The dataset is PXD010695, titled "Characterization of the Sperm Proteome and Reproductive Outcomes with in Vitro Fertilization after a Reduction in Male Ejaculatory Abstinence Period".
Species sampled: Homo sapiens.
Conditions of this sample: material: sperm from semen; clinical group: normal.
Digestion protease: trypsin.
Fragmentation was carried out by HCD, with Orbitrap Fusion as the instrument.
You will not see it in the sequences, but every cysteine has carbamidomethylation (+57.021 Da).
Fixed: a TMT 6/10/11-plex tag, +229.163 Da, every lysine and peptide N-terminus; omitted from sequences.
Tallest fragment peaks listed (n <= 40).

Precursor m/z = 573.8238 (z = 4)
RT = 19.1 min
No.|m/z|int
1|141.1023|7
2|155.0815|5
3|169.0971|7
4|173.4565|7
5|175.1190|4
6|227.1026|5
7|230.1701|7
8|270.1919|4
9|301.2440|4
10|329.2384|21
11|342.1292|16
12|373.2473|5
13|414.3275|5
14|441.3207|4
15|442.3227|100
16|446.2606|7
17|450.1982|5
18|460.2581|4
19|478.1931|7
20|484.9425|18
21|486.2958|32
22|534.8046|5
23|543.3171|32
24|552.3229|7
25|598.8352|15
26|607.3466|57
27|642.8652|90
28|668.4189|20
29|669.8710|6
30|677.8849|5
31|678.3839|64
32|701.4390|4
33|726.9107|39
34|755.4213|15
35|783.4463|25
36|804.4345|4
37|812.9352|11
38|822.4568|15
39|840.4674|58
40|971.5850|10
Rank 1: VIPEDGPAAQNPENVKR
Confidence: firm
PTMs: only the fixed ones
Precursor mass error: +0.9 ppm
Intensity explained: 92%
Bond coverage: 12 of 16
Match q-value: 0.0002
Assigned peaks: [(442.3227, "b2"), (642.8652, "y9(2+)"), (678.3839, "y10(2+)"), (840.4674, "b6"), (607.3466, "y8(2+)"), (726.9107, "y11(2+)"), (543.3171, "y7(2+)"), (486.2958, "y6(2+)"), (783.4463, "b5"), (329.2384, "b1"), (668.4189, "b4"), (484.9425, "y11(3+)"), (342.1292, "internal-PED"), (755.4213, "y12(2+)"), (598.8352, "y8-17(2+)"), (822.4568, "b6-18"), (812.9352, "y13(2+)"), (971.5850, "y6"), (230.1701, "tag ion"), (169.0971, "internal-PA"), (141.1023, "internal-PA-28"), (669.8710, "y10-17(2+)"), (155.0815, "internal-GP"), (227.1026, "internal-PE"), (534.8046, "y7-17(2+)"), (373.2473, "y4(2+)"), (414.3275, "a2"), (175.1190, "y1"), (301.2440, "a1")]